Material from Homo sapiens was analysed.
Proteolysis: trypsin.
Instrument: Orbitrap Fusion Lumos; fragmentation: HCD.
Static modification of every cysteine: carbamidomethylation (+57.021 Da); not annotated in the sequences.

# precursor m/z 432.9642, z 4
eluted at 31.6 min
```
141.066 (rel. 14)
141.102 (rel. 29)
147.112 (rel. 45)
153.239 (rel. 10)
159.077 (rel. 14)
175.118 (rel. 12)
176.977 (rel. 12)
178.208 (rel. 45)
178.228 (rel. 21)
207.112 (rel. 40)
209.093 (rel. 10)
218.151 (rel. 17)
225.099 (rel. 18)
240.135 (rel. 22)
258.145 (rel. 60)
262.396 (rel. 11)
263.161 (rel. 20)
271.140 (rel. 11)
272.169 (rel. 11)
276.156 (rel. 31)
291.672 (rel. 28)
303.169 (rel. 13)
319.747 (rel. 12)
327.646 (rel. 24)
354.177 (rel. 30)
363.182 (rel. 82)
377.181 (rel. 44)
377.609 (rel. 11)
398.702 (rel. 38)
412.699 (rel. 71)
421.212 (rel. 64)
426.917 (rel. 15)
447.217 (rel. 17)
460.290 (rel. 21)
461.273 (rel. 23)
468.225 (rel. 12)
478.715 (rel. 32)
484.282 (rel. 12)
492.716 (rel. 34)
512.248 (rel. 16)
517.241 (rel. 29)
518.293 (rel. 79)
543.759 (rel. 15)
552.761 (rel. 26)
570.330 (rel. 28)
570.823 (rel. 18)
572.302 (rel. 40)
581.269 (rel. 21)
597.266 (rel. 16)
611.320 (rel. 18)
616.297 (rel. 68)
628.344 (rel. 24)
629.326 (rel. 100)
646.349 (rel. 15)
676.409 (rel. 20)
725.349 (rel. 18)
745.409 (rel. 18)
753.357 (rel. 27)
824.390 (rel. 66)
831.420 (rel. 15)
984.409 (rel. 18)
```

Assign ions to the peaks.
147.112,y1
276.156,y2
518.293,y3
646.349,y4
745.409,y5
421.212,y10^3
468.225,b4
597.266,b5
327.646,b6^2
753.357,b7
377.181,b7^2
824.390,b8
412.699,b8^2
984.409,b9
492.716,b9^2
258.145,y2-H2O
628.344,y4-H2O
629.326,y4-NH3
303.169,a3
225.099,internal SH

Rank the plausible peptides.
{"DKSHEGVACVQK[GG]EK": "very high"}

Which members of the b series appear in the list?
b4, b5, b6, b7, b8 and b9.